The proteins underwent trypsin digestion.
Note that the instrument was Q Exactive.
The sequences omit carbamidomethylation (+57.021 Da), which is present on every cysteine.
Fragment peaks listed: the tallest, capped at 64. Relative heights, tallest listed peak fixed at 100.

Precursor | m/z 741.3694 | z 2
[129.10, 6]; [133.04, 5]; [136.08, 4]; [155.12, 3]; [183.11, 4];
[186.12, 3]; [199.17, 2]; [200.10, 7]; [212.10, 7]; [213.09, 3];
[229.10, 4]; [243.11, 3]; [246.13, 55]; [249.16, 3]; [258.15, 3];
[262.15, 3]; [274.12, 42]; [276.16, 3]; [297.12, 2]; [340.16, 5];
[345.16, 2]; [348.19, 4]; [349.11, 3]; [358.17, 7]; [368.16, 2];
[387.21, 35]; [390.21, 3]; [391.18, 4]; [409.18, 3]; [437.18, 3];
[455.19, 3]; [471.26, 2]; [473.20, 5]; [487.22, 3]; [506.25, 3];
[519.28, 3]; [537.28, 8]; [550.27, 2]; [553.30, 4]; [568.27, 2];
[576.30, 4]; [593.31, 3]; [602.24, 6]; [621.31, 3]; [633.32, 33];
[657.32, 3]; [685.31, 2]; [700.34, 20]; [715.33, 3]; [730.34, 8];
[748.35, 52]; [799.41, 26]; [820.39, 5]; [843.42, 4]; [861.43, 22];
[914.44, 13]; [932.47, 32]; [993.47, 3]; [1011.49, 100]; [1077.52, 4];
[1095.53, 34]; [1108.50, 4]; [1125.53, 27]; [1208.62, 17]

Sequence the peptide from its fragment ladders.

The precursor sits at m/z 741.3694 with charge 2+, so the neutral mass is 1480.724 Da.

Start at 19.018 (water plus a proton) and follow the y series from the C-terminus:
y2 276.16: +257.14 = a gap that fits E + K, or R + T (order open)
y3 391.18: +115.02 = D
y4 519.28: +128.10 = K
y5 576.30: +57.02 = G
y6 633.32: +57.02 = G
y7 748.35: +115.03 = maybe D
y8 861.43: +113.08 = L/I
y9 932.47: +71.04 = A
y10 1095.53: +163.06 = Y
y11 1208.62: +113.09 = L/I
Spacing between the final y ion and MH+: 273.11 = a gap that fits C(+57.02) + L/I, or S + W (order open)

b ions in order from the N-terminus, measured from a proton (1.007):
b2 274.12: +273.11 = a gap that fits C(+57.02) + L/I, or S + W (order open)
b3 387.21: +113.09 = L/I
b4 550.27: +163.06 = Y
b5 621.31: +71.04 = A

Combined: [273.11]LYAL[115.03]GGKD[257.14]. These steps give only the mass of each gap. Read L as L or I.

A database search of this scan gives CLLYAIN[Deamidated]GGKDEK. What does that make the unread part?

C[Carbamidomethyl]L accounts for the 273.11 gap (calc. 273.115).
N[Deamidated] accounts for the 115.03 gap (calc. 115.027).
EK accounts for the 257.14 gap (calc. 257.138).
Whole peptide: calculated 1480.723 Da, measured 1480.724.

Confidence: high
Annotation:
mz,ion
129.10,y1-H2O
133.04,a1
136.08,Imm-Y
186.12,internal-GK
246.13,a2
258.15,y2-H2O
274.12,b2
276.16,y2
348.19,internal-LYA
358.17,internal-N[Deamidated]GGK
387.21,b3
391.18,y3
519.28,y4
537.28,b10-H2O^2
550.27,b4
576.30,y5
593.31,a5
621.31,b5
633.32,y6
730.34,y7-H2O
748.35,y7
843.42,y8-H2O
861.43,y8
932.47,y9
1077.52,y10-H2O
1095.53,y10
1208.62,y11